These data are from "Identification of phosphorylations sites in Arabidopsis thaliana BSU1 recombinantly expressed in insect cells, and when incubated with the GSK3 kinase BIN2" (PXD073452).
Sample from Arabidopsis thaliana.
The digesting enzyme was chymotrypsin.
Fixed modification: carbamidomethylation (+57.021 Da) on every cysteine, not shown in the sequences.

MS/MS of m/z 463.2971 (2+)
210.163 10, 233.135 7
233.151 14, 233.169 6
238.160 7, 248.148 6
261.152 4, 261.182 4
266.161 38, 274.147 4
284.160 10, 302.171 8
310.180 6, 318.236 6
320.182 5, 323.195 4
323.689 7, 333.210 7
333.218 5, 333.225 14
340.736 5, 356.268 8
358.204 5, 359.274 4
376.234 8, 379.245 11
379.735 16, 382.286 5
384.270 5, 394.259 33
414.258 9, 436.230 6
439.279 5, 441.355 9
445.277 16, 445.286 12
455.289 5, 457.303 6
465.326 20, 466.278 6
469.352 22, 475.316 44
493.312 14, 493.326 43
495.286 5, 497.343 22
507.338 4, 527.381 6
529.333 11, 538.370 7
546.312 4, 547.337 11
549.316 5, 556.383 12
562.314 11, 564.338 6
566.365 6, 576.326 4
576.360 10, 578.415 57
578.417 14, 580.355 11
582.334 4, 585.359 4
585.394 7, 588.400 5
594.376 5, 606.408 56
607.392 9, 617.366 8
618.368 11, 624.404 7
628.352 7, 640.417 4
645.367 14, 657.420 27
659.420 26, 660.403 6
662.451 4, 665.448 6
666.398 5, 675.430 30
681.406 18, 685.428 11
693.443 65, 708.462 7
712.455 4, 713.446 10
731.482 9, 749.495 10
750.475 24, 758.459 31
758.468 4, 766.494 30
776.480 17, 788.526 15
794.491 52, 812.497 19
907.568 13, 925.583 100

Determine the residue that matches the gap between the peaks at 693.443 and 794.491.
Between the peaks lies a gap of 101.048, matching threonine (T), for which the residue mass is 101.048.

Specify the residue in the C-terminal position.
Leucine or isoleucine, symbol L/I.

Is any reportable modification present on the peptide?
No modification to report.

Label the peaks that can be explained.
mz,ion
233.151,y2
238.160,b4-H2O^2
248.148,b2-H2O
266.161,b2
302.171,y3-H2O
320.182,y3
356.268,internal-KKV
394.259,b3
469.352,internal-KKVI
475.316,b4-H2O
493.326,b4
578.415,a5
588.400,b5-H2O
606.408,b5
665.448,a6
675.430,b6-H2O
693.443,b6
766.494,a7
776.480,b7-H2O
788.526,y7
794.491,b7
925.583,p

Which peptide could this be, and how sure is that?
HKKVISTL
Posterior probability: 99%
Alternative assignments: n/a

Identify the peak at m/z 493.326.
Ion b4 is the peak at m/z 493.326: the first 4 residues (HKKV), charge 1+.

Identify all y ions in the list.
y2, y3 and y7.